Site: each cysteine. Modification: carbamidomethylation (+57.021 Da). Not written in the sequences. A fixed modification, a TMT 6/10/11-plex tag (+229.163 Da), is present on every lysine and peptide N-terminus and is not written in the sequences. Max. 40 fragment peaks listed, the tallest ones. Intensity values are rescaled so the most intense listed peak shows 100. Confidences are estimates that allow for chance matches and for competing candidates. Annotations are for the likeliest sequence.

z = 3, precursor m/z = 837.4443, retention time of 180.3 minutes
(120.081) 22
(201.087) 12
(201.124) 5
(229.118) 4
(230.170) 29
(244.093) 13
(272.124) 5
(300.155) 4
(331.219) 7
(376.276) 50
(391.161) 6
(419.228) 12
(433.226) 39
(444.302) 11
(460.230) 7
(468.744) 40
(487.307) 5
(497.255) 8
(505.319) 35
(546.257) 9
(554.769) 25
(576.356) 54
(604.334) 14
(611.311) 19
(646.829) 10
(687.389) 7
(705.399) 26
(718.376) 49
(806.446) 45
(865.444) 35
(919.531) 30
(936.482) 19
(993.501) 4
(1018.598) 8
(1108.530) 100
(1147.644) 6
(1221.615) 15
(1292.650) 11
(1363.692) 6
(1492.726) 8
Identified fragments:
376.28 y1
505.32 y2
576.36 y3
705.40 y4
806.45 y5
919.53 y6
1018.60 y7
1147.64 y8
331.22 b1
444.30 b2
604.33 b3
718.38 b4
865.44 b5
936.48 b6
993.50 b7
1108.53 b8
1221.62 b9
1292.65 b10
1363.69 b11
1492.73 b12
487.31 y2-H2O
687.39 y4-H2O
201.09 internal AE
201.12 internal DL-CO
229.12 internal DL
244.09 internal AGD
272.12 internal AAE
300.16 internal DLA
391.16 internal FAGD
120.08 imm. F
230.17 tag ion
Candidate: TLCNFAGDLAAEVITEAEK
ID confidence: very high
Runners-up: none
PTMs: only the fixed ones; Theoretical neutral mass: 2509.3140 Da; Error: -1.2 ppm; Share of listed intensity explained: 79%; Source protein: A-kinase anchor protein 11 (AKAP11, Q9UKA4); Observed mass: 2509.311 Da; Order not fixed by the main ion series: none

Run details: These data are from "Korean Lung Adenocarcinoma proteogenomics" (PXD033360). Taxon: Homo sapiens. Sample details: material: lung tissue; clinical group: never-smoker lung adenocarcinoma without EGFR or ALK alteration; extract: tryptic peptides, high-pH reversed-phase fraction, global proteome; fraction: 12. enzyme=trypsin. Instrument = Q Exactive; fragmentation = HCD.